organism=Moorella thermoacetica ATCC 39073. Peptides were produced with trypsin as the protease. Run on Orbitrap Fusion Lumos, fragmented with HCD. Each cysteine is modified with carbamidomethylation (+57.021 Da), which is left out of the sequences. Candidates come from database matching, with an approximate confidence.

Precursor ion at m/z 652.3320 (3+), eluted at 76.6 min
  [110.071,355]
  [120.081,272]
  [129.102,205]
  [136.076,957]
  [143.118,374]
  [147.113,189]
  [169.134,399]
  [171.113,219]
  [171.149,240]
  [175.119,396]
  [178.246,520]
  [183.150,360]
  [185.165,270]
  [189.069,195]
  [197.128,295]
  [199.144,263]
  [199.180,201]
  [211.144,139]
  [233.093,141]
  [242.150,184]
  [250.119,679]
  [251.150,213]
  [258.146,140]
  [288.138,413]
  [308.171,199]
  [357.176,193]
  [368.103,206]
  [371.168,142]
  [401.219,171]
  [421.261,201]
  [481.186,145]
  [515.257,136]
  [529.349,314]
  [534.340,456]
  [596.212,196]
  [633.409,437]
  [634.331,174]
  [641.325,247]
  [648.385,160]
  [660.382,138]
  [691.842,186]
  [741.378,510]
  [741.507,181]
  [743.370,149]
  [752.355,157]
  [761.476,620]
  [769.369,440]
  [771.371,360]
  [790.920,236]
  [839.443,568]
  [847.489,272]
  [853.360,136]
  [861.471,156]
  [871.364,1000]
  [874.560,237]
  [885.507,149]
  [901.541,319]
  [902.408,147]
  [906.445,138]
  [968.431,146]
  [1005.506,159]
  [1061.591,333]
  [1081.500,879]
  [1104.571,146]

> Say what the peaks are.
| m/z | ion |
|---|---|
| 175.119 | y1 +R |
| 529.349 | y5 |
| 741.507 | y7 +LV |
| 901.541 | y8 +C |
| 634.331 | y11++ +DNH |
| 691.842 | y12++ +D |
| 741.378 | y13++ +V |
| 790.920 | y14++ +V |
| 839.443 | y15++ +P |
| 250.119 | a2 |
| 110.071 | immonium H |
| 136.076 | immonium Y |

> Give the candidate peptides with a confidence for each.
NYPVVDDNHCLVGLIAR (0.99)

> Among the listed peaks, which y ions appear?
y1, y5, y7, y8, y11, y12, y13, y14 and y15.